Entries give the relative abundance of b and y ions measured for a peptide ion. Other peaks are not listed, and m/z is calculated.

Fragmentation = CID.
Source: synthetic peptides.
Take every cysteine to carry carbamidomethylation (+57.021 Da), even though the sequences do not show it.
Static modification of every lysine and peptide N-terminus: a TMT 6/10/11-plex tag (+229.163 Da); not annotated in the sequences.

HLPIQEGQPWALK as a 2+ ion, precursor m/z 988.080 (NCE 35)
367.229,29 [b(1)]; 376.276,15 [y(1)]; 480.313,52 [b(2)]; 489.360,11 [y(2)];
560.397,10 [y(3)]; 577.366,2 [b(3)]; 690.450,7 [b(4)]; 708.385,1 [b(10)(2+)];
743.904,3 [b(11)(2+)]; 746.476,3 [y(4)]; 748.427,3 [y(11)(2+)]; 800.446,4 [b(12)(2+)];
804.969,8 [y(12)(2+)]; 818.509,8 [b(5)]; 843.529,62 [y(5)]; 947.551,19 [b(6)];
971.588,4 [y(6)]; 1004.573,3 [b(7)]; 1028.609,22 [y(7)]; 1132.631,33 [b(8)];
1157.652,11 [y(8)]; 1285.710,8 [y(9)]; 1398.794,3 [y(10)]; 1415.763,6 [b(10)];
1486.800,8 [b(11)]; 1495.847,100 [y(11)]; 1599.885,12 [b(12)]; 1608.931,15 [y(12)]

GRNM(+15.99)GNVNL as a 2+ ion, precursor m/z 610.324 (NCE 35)
246.145,4 [y(2)]; 438.221,12 [b(6)(2+)]; 443.293,4 [b(2)]; 487.756,17 [b(7)(2+)];
544.777,100 [b(8)(2+)]; 557.336,12 [b(3)]; 974.504,8 [b(7)]

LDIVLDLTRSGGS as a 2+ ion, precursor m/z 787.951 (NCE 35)
343.254,14 [b(1)]; 458.281,60 [b(2)]; 463.226,4 [y(5)]; 559.314,1 [y(11)(2+)];
564.274,5 [y(6)]; 571.365,24 [b(3)]; 634.892,15 [b(9)(2+)]; 670.434,38 [b(4)];
677.358,98 [y(7)]; 678.408,37 [b(10)(2+)]; 706.919,23 [b(11)(2+)]; 735.430,47 [b(12)(2+)];
792.385,2 [y(8)]; 898.545,100 [b(6)]; 905.469,19 [y(9)]; 1004.537,21 [y(10)];
1011.629,9 [b(7)]; 1112.676,4 [b(8)]; 1117.621,49 [y(11)]; 1232.648,18 [y(12)]

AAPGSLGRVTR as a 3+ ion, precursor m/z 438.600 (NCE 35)
175.119,32 [y(1)]; 188.121,2 [y(3)(2+)]; 266.172,3 [y(4)(2+)]; 276.167,9 [y(2)];
294.682,8 [y(5)(2+)]; 301.207,17 [b(1)]; 351.224,8 [y(6)(2+)]; 372.244,62 [b(2)];
375.235,34 [y(3)]; 394.741,9 [y(7)(2+)]; 423.251,9 [y(8)(2+)]; 469.297,6 [b(3)];
470.282,42 [b(8)(2+)]; 471.778,52 [y(9)(2+)]; 507.296,37 [y(10)(2+)]; 519.817,8 [b(9)(2+)];
526.319,46 [b(4)]; 531.336,6 [y(4)]; 570.340,100 [b(10)(2+)]; 588.358,5 [y(5)];
613.351,83 [b(5)]; 701.442,2 [y(6)]; 726.435,9 [b(6)]; 783.456,3 [b(7)];
942.548,2 [y(9)]

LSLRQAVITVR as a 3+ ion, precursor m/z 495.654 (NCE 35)
175.119,25 [y(1)]; 274.187,3 [y(2)]; 294.197,1 [y(5)(2+)]; 329.716,1 [y(6)(2+)];
343.254,8 [b(1)]; 350.239,40 [b(4)(2+)]; 375.235,15 [y(3)]; 393.745,2 [y(7)(2+)];
414.269,7 [b(5)(2+)]; 430.286,16 [b(2)]; 449.787,11 [b(6)(2+)]; 471.796,4 [y(8)(2+)];
488.319,27 [y(4)]; 499.321,12 [b(7)(2+)]; 528.338,3 [y(9)(2+)]; 543.370,21 [b(3)];
555.863,28 [b(8)(2+)]; 571.854,16 [y(10)(2+)]; 587.388,27 [y(5)]; 606.387,100 [b(9)(2+)];
655.922,48 [b(10)(2+)]; 658.425,28 [y(6)]; 699.471,5 [b(4)]; 786.483,25 [y(7)];
997.636,2 [b(7)]; 1110.720,1 [b(8)]; 1211.767,2 [b(9)]